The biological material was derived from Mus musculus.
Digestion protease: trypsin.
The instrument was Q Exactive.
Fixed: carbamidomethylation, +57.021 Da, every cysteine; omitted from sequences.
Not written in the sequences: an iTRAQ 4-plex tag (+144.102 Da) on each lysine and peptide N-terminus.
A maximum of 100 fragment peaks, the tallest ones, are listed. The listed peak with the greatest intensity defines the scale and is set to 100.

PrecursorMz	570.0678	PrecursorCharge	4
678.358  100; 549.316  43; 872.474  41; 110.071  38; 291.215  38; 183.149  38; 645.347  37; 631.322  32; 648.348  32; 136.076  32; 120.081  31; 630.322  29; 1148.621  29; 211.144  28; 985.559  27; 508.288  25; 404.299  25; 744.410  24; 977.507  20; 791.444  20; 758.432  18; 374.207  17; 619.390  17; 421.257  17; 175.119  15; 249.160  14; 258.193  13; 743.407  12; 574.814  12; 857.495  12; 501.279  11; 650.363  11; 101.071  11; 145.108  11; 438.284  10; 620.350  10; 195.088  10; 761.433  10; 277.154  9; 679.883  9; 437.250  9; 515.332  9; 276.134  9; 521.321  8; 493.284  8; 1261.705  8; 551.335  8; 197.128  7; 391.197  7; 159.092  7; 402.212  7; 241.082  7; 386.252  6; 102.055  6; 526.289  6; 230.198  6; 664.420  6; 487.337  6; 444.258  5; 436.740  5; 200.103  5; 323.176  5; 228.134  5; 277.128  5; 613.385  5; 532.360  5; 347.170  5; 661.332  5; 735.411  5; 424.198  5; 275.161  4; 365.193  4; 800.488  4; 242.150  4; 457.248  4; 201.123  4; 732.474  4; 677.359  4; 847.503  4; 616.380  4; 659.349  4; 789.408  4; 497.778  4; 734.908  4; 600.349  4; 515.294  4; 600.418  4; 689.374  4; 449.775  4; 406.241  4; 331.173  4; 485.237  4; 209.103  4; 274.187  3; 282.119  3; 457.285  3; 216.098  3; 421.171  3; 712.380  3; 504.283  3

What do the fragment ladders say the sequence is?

In neutral form, the 4+ precursor at m/z 570.0678 has a mass of 2276.242 Da.

y series, read from the C-terminus, beginning at water plus a proton (19.018):
y1 175.119: +156.101 = R
y2 274.187: +99.068 = V
y3 437.250: +163.063 = Y
y4 508.288: +71.038 = A
y5 645.347: +137.059 = H
y6 758.432: +113.085 = L/I
y7 872.474: +114.042 = N
y8 985.559: +113.085 = L/I
y9 1148.621: +163.062 = Y
y10 1261.705: +113.084 = L/I
Mass difference, last y ion to MH+: 1015.54 = a stretch of undetermined residues

b ladder, read from the N-terminal end, beginning with a proton (1.007):
b1 258.193: +257.186 = L/I with the terminal +144.10
b2 421.257: +163.064 = Y
b3 549.316: +128.059 = Q
b4 678.358: +129.042 = E
b5 791.444: +113.086 = L/I

The complement of y 1261.705 lies 225.11 from b 791.444: a gap, perhaps P + Q

Combined: LYQEL[gap 225.11]LYLNLHAYVR. These steps give only the mass of each gap. Read L as L or I.

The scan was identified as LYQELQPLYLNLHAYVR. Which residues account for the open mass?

QP weighs 225.111, for the gap of 225.11.
The whole peptide comes to 2276.244 Da, against 2276.242 measured.

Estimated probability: 0.99
Peaks accounted for: 101.071: imm Q | 102.055: imm E | 110.071: imm H | 136.076: imm Y | 145.108: whole tag | 175.119: y1 | 183.149: int(PL-CO) | 209.103: int(HA) | 211.144: int(PL) | 228.134: int(LN) | 230.198: a1 | 242.150: int(LQ) | 249.160: int(LY-CO) | 258.193: b1 | 274.187: y2 | 277.154: int(LY) | 323.176: y5++ | 365.193: int(NLH) | 374.207: int(PLY) | 391.197: int(YLN) | 421.171: int(YQE) | 421.257: b2 | 436.740: y7++ | 437.250: y3 | 493.284: y8++ | 504.283: int(LYLN) | 508.288: y4 | 521.321: a3 | 549.316: b3 | 574.814: y9++ | 645.347: y5 | 650.363: a4 | 661.332: b4-NH3 | 678.358: b4 | 679.883: y11++ | 758.432: y6 | 791.444: b5 | 872.474: y7 | 985.559: y8 | 1148.621: y9 | 1261.705: y10